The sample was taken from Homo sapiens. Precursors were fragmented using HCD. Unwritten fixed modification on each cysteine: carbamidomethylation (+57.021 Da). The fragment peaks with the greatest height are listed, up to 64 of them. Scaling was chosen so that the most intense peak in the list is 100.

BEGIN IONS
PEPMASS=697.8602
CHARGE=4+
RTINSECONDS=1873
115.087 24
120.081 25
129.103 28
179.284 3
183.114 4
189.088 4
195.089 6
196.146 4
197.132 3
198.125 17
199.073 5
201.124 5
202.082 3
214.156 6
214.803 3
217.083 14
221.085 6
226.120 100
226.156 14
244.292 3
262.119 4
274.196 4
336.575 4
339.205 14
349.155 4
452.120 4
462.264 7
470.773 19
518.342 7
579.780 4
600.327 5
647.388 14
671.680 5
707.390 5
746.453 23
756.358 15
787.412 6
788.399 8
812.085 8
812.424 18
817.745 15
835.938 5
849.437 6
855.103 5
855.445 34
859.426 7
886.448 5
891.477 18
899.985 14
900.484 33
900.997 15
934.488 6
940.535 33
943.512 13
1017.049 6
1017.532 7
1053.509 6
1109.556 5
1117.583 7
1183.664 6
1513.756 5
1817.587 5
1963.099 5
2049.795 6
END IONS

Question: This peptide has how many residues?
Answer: 24 amino acid residues.

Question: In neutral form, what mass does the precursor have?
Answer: 2787.412 Da, found by subtracting 1.00728 from the m/z and multiplying the difference by 4.

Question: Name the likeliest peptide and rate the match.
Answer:
1. PQISESNFSPKFNEKDGHVERKSK	0.99

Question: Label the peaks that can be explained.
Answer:
immonium F	120.08
y(1)-H2O	129.10
int(IS-H2O)	183.11
int(SE-CO)	189.09
int(GH)	195.09
a(2)	198.13
int(SE-H2O)	199.07
int(IS)	201.12
int(SN)	202.08
int(SE)	217.08
b(2)	226.12
int(PK)	226.16
int(NF)	262.12
b(3)	339.21
int(SNF)	349.16
y(8)-NH3++	462.26
y(8)++	470.77
y(4)	518.34
y(15)+++	600.33
y(5)	647.39
y(6)	746.45
b(7)	756.36
y(13)++	787.41
y(20)+++	788.40
y(22)+++	855.10
y(15)-NH3++	891.48
y(15)++	899.99
y(16)-H2O++	934.49
y(8)	940.54
y(16)++	943.51
y(17)++	1017.05
y(19)++	1117.58
y(10)	1183.66

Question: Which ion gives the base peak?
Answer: m/z 226.120: b(2), the first 2 residues (PQ), charge 1+.

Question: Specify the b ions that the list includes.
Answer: b2, b3 and b7.

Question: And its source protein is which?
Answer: ADP-ribose pyrophosphatase, mitochondrial (NUDT9, Q9BW91), residues 113 to 136.